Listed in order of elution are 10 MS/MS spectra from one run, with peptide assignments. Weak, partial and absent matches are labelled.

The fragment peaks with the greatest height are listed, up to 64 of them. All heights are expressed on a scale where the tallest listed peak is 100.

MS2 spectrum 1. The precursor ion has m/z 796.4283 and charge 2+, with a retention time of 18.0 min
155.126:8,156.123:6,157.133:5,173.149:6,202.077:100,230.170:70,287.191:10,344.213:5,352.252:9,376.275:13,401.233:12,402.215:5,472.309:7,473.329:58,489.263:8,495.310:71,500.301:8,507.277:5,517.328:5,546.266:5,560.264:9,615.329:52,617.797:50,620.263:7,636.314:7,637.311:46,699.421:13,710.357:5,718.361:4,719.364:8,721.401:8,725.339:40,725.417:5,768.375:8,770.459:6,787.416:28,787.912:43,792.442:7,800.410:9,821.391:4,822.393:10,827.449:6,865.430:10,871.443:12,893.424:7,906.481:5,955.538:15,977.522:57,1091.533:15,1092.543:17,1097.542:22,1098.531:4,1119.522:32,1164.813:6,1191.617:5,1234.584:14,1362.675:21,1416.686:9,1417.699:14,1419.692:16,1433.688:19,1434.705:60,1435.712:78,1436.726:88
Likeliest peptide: (+229.16)-GNVDANAPEPK(+229.16), carrying a sodium ion in place of a proton (+21.982 Da) at an undetermined site (prob. 0.90)
Protein match: DUF1573 domain-containing protein (EU348_05225, A0A411DJT0); Location: 117-127
Ion assignments: 376.275 y(1), 473.329 y(2), 721.401 y(4), 792.442 y(5), 906.481 y(6), 977.522 y(7), 489.263 y(7)^2, 1092.543 y(8), 1191.617 y(9), 287.191 b(1), 401.233 b(2), 500.301 b(3), 615.329 b(4), 800.410 b(6), 871.443 b(7), 1119.522 b(9), 472.309 a(3), 1091.533 a(9), 787.416 p-H2O^2, 787.912 p-NH3^2, 230.170 tag ion

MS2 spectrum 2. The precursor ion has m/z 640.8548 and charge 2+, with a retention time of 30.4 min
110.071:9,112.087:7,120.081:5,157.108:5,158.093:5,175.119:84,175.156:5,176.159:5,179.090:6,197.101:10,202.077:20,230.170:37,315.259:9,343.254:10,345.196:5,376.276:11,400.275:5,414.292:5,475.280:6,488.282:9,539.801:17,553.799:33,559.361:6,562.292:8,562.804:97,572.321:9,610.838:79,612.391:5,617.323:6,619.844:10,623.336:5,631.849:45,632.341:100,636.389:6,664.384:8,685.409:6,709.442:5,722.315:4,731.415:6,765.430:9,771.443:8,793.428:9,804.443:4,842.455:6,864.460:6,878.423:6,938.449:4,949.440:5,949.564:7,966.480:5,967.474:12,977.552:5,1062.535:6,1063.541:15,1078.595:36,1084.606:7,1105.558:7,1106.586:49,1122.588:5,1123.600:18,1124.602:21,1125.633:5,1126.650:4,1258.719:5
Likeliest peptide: (+229.16)-IGIEEAIER with a sodium ion in place of a proton (+21.982 Da); the site is not settled (prob. 0.90)
Protein match: Large ribosomal subunit protein bL28 (rpmB, A0A1Z3W4J5); Location: 62-70
Ion assignments: 175.119 y(1), 488.282 y(4), 617.323 y(5), 938.449 y(8), 343.254 b(1), 400.275 b(2), 664.384 b(4), 793.428 b(5), 864.460 b(6), 977.552 b(7), 1106.586 b(8), 157.108 y(1)-H2O, 158.093 y(1)-NH3, 315.259 a(1), 636.389 a(4), 765.430 a(5), 1078.595 a(8), 631.849 p-H2O^2, 632.341 p-NH3^2, 112.087 imm. R-NH3, 230.170 tag ion

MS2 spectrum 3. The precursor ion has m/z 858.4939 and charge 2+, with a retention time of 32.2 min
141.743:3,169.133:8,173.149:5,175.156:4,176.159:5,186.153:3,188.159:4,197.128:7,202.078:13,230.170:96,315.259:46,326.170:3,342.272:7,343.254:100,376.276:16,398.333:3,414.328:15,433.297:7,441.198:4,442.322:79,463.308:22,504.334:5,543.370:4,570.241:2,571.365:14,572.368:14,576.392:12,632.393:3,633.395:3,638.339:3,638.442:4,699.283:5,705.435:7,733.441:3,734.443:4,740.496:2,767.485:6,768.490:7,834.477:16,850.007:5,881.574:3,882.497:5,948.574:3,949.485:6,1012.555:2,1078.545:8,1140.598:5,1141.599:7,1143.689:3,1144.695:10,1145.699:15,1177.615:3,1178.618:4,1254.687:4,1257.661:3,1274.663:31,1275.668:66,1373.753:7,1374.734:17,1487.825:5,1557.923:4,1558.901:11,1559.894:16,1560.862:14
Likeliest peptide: (+229.16)-IVPVEDEEISK(+229.16) (prob. 0.99)
Modified residues: a TMT 6/10/11-plex tag on the N-terminus and a TMT 6/10/11-plex tag on K11; Error: -1.5 ppm; Order taken from the database: none
Ion assignments: 376.276 y(1), 463.308 y(2), 576.392 y(3), 705.435 y(4), 834.477 y(5), 1078.545 y(7), 1177.615 y(8), 1274.663 y(9), 343.254 b(1), 442.322 b(2), 638.442 b(4), 767.485 b(5), 1140.598 b(8), 315.259 a(1), 414.328 a(2), 169.133 int VP-CO, 197.128 int VP, 326.170 int PVE, 441.198 int PVED, 570.241 int PVEDE, 699.283 int PVEDEE, 230.170 tag ion, 1141.599 b(8)+i, 1178.618 y(8)+i

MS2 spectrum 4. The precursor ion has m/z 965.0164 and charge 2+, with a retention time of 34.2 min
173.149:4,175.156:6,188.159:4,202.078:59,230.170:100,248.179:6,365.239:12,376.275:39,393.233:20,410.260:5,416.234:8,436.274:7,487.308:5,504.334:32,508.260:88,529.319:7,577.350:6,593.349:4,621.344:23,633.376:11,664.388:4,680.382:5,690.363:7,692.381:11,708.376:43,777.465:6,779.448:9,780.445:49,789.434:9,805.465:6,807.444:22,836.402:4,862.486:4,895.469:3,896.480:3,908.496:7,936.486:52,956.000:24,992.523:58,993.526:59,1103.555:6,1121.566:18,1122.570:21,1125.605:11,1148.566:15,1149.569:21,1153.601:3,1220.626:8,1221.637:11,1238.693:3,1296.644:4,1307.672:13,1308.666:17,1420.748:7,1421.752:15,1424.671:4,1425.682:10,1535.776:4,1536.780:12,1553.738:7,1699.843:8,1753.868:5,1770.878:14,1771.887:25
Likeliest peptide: (+229.16)-YDLSVEPDFEQK(+229.16) with an M+1 precursor (prob. 0.90)
Modified residues: a TMT 6/10/11-plex tag on the N-terminus and a TMT 6/10/11-plex tag on K12; Order taken from the database: none
Ion assignments: 376.275 y(1), 504.334 y(2), 633.376 y(3), 780.445 y(4), 895.469 y(5), 992.523 y(6), 1121.566 y(7), 1220.626 y(8), 1307.672 y(9), 1420.748 y(10), 1535.776 y(11), 393.233 b(1), 508.260 b(2), 621.344 b(3), 708.376 b(4), 807.444 b(5), 936.486 b(6), 1148.566 b(8), 1424.671 b(10), 487.308 y(2)-NH3, 1103.555 y(7)-H2O, 690.363 b(4)-H2O, 789.434 b(5)-H2O, 365.239 a(1), 593.349 a(3), 680.382 a(4), 779.448 a(5), 908.496 a(6), 956.000 p-NH3^2, 230.170 tag ion, 896.480 y(5)+i, 993.526 y(6)+i, 1122.570 y(7)+i, 1149.569 b(8)+i, 1221.637 y(8)+i, 1308.666 y(9)+i, 1421.752 y(10)+i, 1425.682 b(10)+i, 1536.780 y(11)+i

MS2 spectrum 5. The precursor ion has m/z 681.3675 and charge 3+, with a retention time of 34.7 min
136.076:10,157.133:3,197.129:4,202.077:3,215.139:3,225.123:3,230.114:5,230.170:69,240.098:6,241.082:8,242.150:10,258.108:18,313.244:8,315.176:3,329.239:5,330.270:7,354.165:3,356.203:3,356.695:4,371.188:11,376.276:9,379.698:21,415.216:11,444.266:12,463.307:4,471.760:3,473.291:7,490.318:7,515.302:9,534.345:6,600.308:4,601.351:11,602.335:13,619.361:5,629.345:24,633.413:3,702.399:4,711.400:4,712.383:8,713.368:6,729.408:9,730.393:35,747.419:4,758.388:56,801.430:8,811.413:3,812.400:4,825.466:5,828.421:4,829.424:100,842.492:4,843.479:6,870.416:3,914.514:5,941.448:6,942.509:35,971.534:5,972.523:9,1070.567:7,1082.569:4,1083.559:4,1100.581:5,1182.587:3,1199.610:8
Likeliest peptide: no reliable match

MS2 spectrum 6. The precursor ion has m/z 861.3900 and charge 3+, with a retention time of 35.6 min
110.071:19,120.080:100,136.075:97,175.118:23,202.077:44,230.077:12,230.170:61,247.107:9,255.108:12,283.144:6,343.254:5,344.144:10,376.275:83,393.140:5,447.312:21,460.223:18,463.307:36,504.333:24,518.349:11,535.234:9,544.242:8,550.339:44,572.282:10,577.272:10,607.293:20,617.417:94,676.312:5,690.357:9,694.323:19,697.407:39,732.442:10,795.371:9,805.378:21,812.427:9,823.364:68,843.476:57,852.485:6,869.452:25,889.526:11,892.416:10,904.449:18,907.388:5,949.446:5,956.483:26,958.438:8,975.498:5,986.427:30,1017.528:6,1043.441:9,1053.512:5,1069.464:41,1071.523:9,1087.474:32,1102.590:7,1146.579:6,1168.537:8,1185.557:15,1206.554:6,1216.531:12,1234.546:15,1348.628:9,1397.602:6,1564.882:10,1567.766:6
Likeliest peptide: (+229.16)-DDFSEYTFYNN(+0.98)SGN(+0.98)FSSK(+229.16) (prob. 0.80) / (+229.16)-DDFSEYTFYN(+0.98)NSGN(+0.98)FSSK(+229.16) (prob. 0.15)
The doubt is over which residue is modified.
Protein match: LPS export ABC transporter periplasmic protein LptC (AOB46_03070, A0A0N0IYC0); Location: 172-189
Ion assignments for the first candidate: 376.275 y(1), 463.307 y(2), 550.339 y(3), 697.407 y(4), 812.427 y(5), 869.452 y(6), 956.483 y(7), 1071.523 y(8), 1185.557 y(9), 1348.628 y(10), 460.223 b(2), 607.293 b(3), 694.323 b(4), 823.364 b(5), 986.427 b(6), 1087.474 b(7), 1234.546 b(8), 1397.602 b(9), 1053.512 y(8)-H2O, 1168.537 y(9)-NH3, 676.312 b(4)-H2O, 1069.464 b(7)-H2O, 1216.531 b(8)-H2O, 795.371 a(5), 958.438 a(6), 1206.554 a(8), 230.077 int NN(+0.98), 393.140 int YNN(+0.98), 120.080 imm. F, 136.075 imm. Y, 230.170 tag ion

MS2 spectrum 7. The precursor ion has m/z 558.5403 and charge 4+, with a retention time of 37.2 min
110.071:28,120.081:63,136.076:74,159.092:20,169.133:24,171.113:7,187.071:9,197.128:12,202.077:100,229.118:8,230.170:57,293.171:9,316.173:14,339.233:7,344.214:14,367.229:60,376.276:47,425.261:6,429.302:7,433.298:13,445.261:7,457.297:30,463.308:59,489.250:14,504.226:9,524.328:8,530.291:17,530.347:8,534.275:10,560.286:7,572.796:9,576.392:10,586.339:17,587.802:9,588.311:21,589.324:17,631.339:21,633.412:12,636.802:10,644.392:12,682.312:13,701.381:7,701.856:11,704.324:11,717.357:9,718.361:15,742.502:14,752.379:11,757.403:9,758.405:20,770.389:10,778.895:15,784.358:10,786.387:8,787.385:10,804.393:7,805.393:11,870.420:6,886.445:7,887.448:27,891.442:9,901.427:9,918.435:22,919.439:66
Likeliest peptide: (+229.16)-HYTPTLDIENFGLSK(+229.16) with a calcium ion in place of two protons (+37.947 Da); the site is not settled (prob. 0.90)
Ion assignments: 376.276 y(1), 463.308 y(2), 576.392 y(3), 633.412 y(4), 587.802 y(8)^2, 701.856 y(10)^2, 752.379 y(11)^2, 367.229 b(1), 530.291 b(2), 631.339 b(3), 316.173 b(3)^2, 636.802 y(9)-NH3^2, 919.439 b(14)-H2O^2, 339.233 a(1), 171.113 int GL, 229.118 int LD, 110.071 imm. H, 120.081 imm. F, 136.076 imm. Y, 230.170 tag ion

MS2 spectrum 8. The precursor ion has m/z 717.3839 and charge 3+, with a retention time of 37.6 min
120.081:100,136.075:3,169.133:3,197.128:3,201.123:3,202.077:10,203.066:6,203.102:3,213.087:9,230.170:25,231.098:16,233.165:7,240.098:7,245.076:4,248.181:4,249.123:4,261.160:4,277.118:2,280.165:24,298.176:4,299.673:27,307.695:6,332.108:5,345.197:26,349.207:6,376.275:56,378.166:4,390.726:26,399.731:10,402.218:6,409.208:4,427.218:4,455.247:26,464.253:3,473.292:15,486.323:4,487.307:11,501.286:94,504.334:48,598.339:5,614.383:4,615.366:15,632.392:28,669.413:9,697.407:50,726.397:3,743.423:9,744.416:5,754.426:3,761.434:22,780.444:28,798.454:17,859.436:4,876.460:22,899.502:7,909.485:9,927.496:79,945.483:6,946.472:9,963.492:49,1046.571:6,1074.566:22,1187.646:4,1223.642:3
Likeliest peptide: (+229.16)-N(+0.98)GVPVTEFLSDEQQK(+229.16) (prob. 0.99)
Modified residues: a TMT 6/10/11-plex tag on the N-terminus, deamidation on N1 and a TMT 6/10/11-plex tag on K15; Error: -0.5 ppm; Protein match: Malate dehydrogenase (EU348_04575, A0A411DJG6); Location: 190-204; Order taken from the database: none
Ion assignments: 376.275 y(1), 504.334 y(2), 632.392 y(3), 761.434 y(4), 876.460 y(5), 963.492 y(6), 1223.642 y(8), 345.197 b(1), 402.218 b(2), 501.286 b(3), 598.339 b(4), 697.407 b(5), 798.454 b(6), 927.496 b(7), 1074.566 b(8), 1187.646 b(9), 486.323 y(2)-H2O, 487.307 y(2)-NH3, 614.383 y(3)-H2O, 615.366 y(3)-NH3, 743.423 y(4)-H2O, 859.436 y(5)-NH3, 945.483 y(6)-H2O, 946.472 y(6)-NH3, 780.444 b(6)-H2O, 909.485 b(7)-H2O, 473.292 a(3), 669.413 a(5), 899.502 a(7), 1046.571 a(8), 169.133 int VP-CO, 197.128 int VP, 201.123 int VT, 203.066 int SD, 203.102 int TE-CO, 213.087 int TE-H2O, 231.098 int TE, 233.165 int FL-CO, 245.076 int DE, 249.123 int EF-CO, 261.160 int FL, 277.118 int EF, 280.165 int PVT-H2O, 298.176 int PVT, 332.108 int SDE, 378.166 int TEF, 427.218 int PVTE, 120.081 imm. F, 230.170 tag ion

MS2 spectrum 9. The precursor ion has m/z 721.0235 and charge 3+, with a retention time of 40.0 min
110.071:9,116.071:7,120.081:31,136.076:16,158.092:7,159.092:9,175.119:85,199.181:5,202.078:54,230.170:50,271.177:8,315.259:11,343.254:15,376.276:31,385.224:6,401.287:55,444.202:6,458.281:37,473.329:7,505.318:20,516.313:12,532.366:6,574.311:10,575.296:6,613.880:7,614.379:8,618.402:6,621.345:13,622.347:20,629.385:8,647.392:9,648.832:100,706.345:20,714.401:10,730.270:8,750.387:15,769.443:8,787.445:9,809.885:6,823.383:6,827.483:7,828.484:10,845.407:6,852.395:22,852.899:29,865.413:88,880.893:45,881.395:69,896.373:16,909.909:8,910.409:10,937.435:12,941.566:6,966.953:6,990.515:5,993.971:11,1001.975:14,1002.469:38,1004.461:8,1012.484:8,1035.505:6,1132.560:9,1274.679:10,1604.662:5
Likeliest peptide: no confident match

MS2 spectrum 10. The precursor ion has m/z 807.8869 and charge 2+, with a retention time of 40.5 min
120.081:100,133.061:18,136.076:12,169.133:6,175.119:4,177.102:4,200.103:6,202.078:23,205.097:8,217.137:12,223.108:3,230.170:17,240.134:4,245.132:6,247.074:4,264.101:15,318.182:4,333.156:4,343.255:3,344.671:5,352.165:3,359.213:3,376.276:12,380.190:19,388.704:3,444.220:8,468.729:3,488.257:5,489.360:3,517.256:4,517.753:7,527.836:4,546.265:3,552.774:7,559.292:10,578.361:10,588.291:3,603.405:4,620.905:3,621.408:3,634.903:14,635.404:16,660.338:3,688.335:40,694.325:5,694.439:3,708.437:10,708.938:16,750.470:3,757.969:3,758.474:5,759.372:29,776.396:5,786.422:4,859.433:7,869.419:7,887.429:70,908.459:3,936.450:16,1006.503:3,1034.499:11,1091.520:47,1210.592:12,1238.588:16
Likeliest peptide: (+229.16)-EEAEAQFGFLMN (prob. 0.99)
Modified residues: a TMT 6/10/11-plex tag on the N-terminus; Error: -0.4 ppm; Order taken from the database: none
Ion assignments: 133.061 y(1), 264.101 y(2), 359.213 b(1), 488.257 b(2), 559.292 b(3), 688.335 b(4), 759.372 b(5), 887.429 b(6), 1034.499 b(7), 1091.520 b(8), 1238.588 b(9), 247.074 y(2)-NH3, 869.419 b(6)-H2O, 660.338 a(4), 859.433 a(6), 1006.503 a(7), 1210.592 a(9), 177.102 int FG-CO, 200.103 int AQ, 205.097 int FG, 217.137 int LM-CO, 245.132 int LM, 318.182 int GFL, 333.156 int QFG, 352.165 int FGF, 120.081 imm. F, 230.170 tag ion

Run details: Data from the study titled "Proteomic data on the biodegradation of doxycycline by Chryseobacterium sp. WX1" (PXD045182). This one is from Chryseobacterium sp. P567. Sample details: strain: WX1; material: cells; time: 24 h; medium: doxycycline degradation medium. Digestion protease: trypsin. These are HCD spectra acquired on Orbitrap Exploris 480.